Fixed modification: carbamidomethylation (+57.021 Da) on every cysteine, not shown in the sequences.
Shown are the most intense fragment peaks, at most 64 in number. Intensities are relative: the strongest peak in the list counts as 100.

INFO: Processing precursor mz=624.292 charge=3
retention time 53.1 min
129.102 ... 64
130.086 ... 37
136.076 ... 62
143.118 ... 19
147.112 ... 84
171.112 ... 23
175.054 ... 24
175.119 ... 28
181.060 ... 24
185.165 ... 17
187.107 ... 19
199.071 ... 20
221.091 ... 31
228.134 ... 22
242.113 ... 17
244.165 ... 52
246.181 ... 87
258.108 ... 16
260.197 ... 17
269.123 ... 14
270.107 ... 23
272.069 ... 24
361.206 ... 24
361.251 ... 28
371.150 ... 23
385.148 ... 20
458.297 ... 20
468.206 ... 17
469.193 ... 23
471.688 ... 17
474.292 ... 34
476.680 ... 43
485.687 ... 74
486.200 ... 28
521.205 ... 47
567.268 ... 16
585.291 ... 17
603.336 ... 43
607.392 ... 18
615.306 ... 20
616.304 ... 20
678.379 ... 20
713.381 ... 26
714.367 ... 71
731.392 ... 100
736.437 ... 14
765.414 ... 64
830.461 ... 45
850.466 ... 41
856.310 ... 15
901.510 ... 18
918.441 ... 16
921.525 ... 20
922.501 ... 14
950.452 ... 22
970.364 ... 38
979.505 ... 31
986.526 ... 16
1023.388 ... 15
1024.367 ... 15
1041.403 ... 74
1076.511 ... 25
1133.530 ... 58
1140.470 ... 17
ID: (+42.01)-CSVQHDSNAVQELDVK
Probability: 80%
Also possible: something else, probability 20%
Ion assignments: y1 (147.112); y2 (246.181); y3 (361.206); y4 (474.292); y5 (603.336); y6 (731.392); y7 (830.461); b6^2 (385.148); b8 (970.364); b8^2 (485.687); b9 (1041.403); b9^2 (521.205); b10 (1140.470); y1-18 (129.102); y1-17 (130.086); y6-18 (713.381); y6-17 (714.367); b2-18 (272.069); b8-18^2 (476.680); b9-18 (1023.388); b9-17 (1024.367); a1 (175.054); internal-AV-28 (143.118); internal-AV (171.112); internal-SV (187.107); internal-VQ (228.134); internal-QE (258.108)

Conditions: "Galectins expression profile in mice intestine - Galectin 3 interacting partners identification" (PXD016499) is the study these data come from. Sample species: Mus musculus. The proteins had been digested by trypsin. The method of fragmentation was HCD.